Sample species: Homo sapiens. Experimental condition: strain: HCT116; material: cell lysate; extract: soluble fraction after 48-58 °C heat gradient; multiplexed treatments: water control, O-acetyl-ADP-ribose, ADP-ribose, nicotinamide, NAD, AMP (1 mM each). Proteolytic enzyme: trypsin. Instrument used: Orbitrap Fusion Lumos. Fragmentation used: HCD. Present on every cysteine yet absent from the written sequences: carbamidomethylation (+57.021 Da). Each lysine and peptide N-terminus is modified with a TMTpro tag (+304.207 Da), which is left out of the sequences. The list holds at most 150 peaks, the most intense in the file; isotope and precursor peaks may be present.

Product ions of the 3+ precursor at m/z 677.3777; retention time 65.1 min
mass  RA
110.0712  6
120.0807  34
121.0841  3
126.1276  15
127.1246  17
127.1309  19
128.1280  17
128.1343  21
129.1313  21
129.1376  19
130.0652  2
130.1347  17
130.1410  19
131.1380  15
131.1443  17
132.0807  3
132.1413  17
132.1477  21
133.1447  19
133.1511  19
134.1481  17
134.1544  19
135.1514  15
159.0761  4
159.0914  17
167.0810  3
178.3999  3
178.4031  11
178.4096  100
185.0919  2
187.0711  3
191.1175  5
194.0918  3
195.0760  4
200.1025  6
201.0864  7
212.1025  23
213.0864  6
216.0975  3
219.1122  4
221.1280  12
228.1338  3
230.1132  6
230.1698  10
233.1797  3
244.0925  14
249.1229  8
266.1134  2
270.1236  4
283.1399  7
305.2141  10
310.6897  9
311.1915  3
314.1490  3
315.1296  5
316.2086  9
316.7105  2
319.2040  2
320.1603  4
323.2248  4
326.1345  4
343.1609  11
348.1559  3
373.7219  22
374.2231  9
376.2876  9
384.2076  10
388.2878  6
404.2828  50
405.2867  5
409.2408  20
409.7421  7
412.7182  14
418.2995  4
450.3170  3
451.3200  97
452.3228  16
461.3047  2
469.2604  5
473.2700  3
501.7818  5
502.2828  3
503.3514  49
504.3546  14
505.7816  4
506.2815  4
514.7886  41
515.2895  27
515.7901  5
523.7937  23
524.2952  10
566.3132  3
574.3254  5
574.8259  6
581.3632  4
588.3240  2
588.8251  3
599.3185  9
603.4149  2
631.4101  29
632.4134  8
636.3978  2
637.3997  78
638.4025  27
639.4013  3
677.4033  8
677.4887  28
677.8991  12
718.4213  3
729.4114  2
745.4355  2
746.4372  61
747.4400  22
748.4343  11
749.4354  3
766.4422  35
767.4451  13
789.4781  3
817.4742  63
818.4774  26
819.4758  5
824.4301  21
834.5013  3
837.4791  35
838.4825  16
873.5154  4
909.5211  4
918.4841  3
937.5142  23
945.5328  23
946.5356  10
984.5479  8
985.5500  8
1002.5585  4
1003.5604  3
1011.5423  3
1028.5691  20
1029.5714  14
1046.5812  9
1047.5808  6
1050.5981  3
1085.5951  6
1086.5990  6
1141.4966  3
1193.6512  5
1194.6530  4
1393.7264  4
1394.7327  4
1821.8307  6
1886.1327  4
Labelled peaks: 451.32: y1, 637.40: y2, 319.20: y2²⁺, 766.44: y3, 837.48: y4, 984.55: y5, 1085.60: y6, 404.28: b1, 503.35: b2, 631.41: b3, 746.44: b4, 817.47: b5, 945.53: b6, 1046.58: b7, 1193.65: b8, 1393.73: b10, 310.69: y2-NH3²⁺, 748.43: y3-H2O, 729.41: b4-NH3, 1028.57: b7-H2O, 376.29: a1, 603.41: a3, 789.48: a5, 159.08: int DA-CO, 187.07: int DA, 191.12: int FA-CO, 200.10: int AQ, 201.09: int AE, 212.10: int QT-H2O, 216.10: int QD-CO, 219.11: int FA, 221.13: int TF-CO, 228.13: int VQ, 230.11: int QT, 244.09: int QD, 249.12: int TF, 315.13: int QDA, 320.16: int TFA, 343.16: int VQD, 348.16: int FAE, 120.08: imm(F), 159.09: imm(W), 305.21: tag ion, 126.13: reporter ion, 127.12: reporter ion, 127.13: reporter ion, 128.13: reporter ion, 128.13: reporter ion, 129.13: reporter ion, 129.14: reporter ion, 130.13: reporter ion, 130.14: reporter ion, 131.14: reporter ion, 131.14: reporter ion, 132.14: reporter ion, 132.15: reporter ion, 133.14: reporter ion, 133.15: reporter ion, 134.15: reporter ion, 134.15: reporter ion, 135.15: reporter ion, 121.08: imm(F)+i, 311.19: y2-NH3²⁺+i, 405.29: b1+i, 452.32: y1+i, 504.35: b2+i, 632.41: b3+i, 638.40: y2+i, 639.40: y2+2i, 747.44: b4+i, 749.44: y3-H2O+i, 767.45: y3+i, 818.48: b5+i, 819.48: b5+2i, 838.48: y4+i, 946.54: b6+i, 985.55: y5+i, 1029.57: b7-H2O+i, 1047.58: b7+i, 1086.60: y6+i, 1194.65: b8+i, 1394.73: b10+i
Match: VVQDAQTFAEWK
How sure: 99%
Lower-ranked matches: none
Mods: only the fixed ones | Chemical formula: C81[13C]14H146N18[15N]4O26 | Share of listed intensity explained: 69% | Cleavages seen: 11 of 11 | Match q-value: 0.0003 | Taxon: Homo sapiens | Precursor neutral mass: 2029.111 Da | Order taken from the database: none